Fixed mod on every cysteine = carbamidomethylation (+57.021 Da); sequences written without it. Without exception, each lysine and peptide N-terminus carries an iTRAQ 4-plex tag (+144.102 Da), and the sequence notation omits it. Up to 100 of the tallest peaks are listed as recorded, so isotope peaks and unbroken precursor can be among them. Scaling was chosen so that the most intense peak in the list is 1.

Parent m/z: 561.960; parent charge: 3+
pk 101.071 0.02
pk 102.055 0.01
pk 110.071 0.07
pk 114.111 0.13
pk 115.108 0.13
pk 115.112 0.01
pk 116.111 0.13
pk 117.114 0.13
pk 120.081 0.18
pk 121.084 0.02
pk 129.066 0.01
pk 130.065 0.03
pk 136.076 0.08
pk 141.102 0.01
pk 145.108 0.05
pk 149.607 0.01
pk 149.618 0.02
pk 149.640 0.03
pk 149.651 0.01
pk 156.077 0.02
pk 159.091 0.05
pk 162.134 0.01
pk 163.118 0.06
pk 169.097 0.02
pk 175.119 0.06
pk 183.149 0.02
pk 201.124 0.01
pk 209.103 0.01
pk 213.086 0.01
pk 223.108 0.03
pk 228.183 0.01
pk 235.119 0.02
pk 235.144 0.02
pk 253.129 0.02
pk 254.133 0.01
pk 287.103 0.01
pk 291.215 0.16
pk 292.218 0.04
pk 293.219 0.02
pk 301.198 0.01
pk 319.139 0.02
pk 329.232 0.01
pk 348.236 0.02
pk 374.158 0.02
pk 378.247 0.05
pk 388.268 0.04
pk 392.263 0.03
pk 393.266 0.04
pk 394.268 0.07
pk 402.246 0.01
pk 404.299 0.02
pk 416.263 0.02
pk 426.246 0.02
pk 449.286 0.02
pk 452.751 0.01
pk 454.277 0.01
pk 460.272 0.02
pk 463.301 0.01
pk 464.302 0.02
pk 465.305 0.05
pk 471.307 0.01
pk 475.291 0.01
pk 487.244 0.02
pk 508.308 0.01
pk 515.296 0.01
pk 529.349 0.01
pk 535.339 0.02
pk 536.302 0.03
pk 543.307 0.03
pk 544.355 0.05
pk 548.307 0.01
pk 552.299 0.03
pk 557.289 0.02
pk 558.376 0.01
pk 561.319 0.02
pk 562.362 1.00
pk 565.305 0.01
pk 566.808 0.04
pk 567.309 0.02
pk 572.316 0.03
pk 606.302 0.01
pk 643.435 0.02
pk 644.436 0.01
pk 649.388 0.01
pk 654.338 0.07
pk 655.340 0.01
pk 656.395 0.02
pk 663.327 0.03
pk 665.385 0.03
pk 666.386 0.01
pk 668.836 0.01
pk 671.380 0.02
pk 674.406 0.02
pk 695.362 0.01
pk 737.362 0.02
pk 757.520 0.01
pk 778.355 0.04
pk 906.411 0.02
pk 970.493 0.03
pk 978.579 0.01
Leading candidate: M(+15.99)LFLLGADGGCITR
Confidence: 99%
Modifications: oxidation on M1; Molecular formula: C70[13C]3H122N19[15N]O21S2; Calculated monoisotopic mass: 1682.8606 Da; Share of listed intensity explained: 25%; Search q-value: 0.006; Protein's organism: Mus musculus; Observed mass: 1682.858 Da; Stretches of unproven order: M1-F3, G6-A7, G10-T13
Explained peaks:
120.081 → F immonium
116.111 → tag reporter
114.111 → tag reporter
117.114 → tag reporter
115.108 → tag reporter
175.119 → y1
145.108 → intact tag
778.355 → y7
552.299 → b3
665.385 → b4
663.327 → y6
906.411 → y9
121.084 → F immonium isotope
666.386 → b4 isotope
606.302 → y5
115.112 → tag reporter

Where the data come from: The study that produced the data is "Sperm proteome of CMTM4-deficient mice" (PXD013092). Organism(s): Mus musculus. Conditions of this sample: material: sperm; itraq mix: Cmtm4 knockout and wild type. The peptides come from proteins digested with trypsin. The instrument was Q Exactive.